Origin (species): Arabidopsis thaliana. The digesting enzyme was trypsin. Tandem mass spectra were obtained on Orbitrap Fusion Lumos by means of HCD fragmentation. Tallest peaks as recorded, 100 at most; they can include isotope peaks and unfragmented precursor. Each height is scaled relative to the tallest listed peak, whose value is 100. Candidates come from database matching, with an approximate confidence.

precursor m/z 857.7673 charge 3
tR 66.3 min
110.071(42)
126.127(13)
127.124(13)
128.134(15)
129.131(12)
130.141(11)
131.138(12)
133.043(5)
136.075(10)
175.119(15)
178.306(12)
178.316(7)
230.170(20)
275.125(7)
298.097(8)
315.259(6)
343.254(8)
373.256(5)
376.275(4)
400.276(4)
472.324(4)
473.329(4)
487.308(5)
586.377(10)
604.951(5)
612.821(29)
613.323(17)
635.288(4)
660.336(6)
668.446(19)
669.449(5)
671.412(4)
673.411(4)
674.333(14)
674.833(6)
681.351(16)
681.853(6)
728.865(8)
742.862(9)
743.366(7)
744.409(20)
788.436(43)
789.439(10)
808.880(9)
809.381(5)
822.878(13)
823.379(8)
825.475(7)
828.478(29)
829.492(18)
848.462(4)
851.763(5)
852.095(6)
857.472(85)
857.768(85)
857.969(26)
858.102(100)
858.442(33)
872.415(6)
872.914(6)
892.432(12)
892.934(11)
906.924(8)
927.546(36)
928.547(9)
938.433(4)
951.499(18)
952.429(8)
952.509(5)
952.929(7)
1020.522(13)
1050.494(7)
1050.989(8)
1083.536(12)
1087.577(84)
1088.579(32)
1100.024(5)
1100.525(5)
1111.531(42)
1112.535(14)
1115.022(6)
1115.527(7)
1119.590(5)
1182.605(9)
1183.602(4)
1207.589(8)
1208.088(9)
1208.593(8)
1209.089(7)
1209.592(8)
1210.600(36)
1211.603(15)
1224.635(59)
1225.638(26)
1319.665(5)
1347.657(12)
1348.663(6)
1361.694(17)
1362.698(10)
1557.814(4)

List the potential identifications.
[TMT6plex]-LGSVSDYC[Carbamidomethyl]VHHC[Carbamidomethyl]VC[Carbamidomethyl]PVVVVR
Certainty: near certain, 99%
Other contenders: nothing close

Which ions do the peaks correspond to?
ion	m/z
y1	175.12
y3	373.26
y4	472.32
y6	668.45
y7	828.48
y8	927.55
y9	1087.58
y10	1224.64
y10^2	612.82
y11	1361.69
y11^2	681.35
y14^2	892.43
y19^2	1115.02
b1	343.25
b2	400.28
b3	487.31
b4	586.38
b5	673.41
b6	788.44
b7	951.50
b8	1111.53
b9	1210.60
b10	1347.66
b10^2	674.33
b11^2	742.86
b12^2	822.88
b13^2	872.42
b14^2	952.43
b16^2	1050.49
b17^2	1100.02
a1	315.26
a8	1083.54
a9	1182.61
a10	1319.67
parent-18^3	851.76
parent^3	857.77
int(HH)	275.13
int(HC[Carbamidomethyl])	298.10
H immonium	110.07
C(cam) immonium	133.04
Y immonium	136.08
cleaved tag	230.17
reporter ion	126.13
reporter ion	127.12
reporter ion	128.13
reporter ion	129.13
reporter ion	130.14
reporter ion	131.14
y10^2 13C	613.32
y6 13C	669.45
b10^2 13C	674.83
y11^2 13C	681.85
b11^2 13C	743.37
b6 13C	789.44
b12^2 13C	823.38
parent-18^3 13C	852.10
parent^3 13C	858.10
parent^3 13C2	858.44
b13^2 13C	872.91
y14^2 13C	892.93
y8 13C	928.55
b7 13C	952.51
b14^2 13C	952.93
b16^2 13C	1050.99
y9 13C	1088.58
b17^2 13C	1100.53
b8 13C	1112.54
y19^2 13C	1115.53
a9 13C	1183.60
b9 13C	1211.60
y10 13C	1225.64
b10 13C	1348.66
y11 13C	1362.70

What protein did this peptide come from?
Universal stress protein PHOS32 (PHOS32, Q8VYN9), residues 184 to 203; number of other genes with the same peptide: 3.